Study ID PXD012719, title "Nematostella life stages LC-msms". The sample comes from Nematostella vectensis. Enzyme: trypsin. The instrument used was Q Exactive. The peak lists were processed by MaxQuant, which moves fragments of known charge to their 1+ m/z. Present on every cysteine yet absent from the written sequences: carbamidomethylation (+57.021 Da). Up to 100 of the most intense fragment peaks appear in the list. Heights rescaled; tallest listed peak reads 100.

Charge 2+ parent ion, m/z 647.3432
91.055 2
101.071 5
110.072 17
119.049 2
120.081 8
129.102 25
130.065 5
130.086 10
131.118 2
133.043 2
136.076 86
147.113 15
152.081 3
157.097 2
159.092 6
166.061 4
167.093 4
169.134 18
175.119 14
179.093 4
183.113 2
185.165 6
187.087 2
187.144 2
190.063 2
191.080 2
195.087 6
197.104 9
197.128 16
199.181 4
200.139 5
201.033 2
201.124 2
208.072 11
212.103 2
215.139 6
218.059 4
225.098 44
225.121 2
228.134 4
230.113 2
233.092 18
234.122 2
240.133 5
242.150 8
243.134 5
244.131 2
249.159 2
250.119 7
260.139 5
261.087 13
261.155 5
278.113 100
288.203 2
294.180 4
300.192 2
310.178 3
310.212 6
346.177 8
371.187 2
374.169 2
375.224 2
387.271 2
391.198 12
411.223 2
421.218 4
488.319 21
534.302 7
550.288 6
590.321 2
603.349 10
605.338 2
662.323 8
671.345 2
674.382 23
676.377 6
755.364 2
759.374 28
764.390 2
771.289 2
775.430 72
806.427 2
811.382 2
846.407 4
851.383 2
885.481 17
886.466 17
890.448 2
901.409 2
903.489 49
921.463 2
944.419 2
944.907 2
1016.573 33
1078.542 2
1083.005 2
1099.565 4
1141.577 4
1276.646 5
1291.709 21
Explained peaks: 175.119: y1 +R; 288.203: y2 +I; 387.271: y3 +V; 488.319: y4 +T; 603.349: y5 +D; 674.382: y6 +A; 775.430: y7 +T; 903.489: y8 +Q; 1016.573: y9 +I; 278.113: b2 +YN; 391.198: b3 +I; 885.481: y8-H2O; 886.466: y8-NH3; 261.087: b2-NH3; 374.169: b3-NH3; 250.119: a2; 183.113: internal-TV-H2O; 200.139: internal-NI-CO; 201.124: internal-TV; 212.103: internal-QT-H2O; 228.134: internal-NI; 230.113: internal-QT; 242.150: internal-IQ; 101.071: immonium Q; 136.076: immonium Y
First choice: YNIQTADTVIR
Estimated probability: 99%
Formula: C56H92N16O19 | Intensity explained: 53% | Bonds covered: 9 of 10 | Source protein: Uncharacterized protein (NEMVEDRAFT_v1g235305, A7SDG1) | Residues: 694-704 | Protein's organism: Nematostella vectensis | Observed mass: 1292.672 Da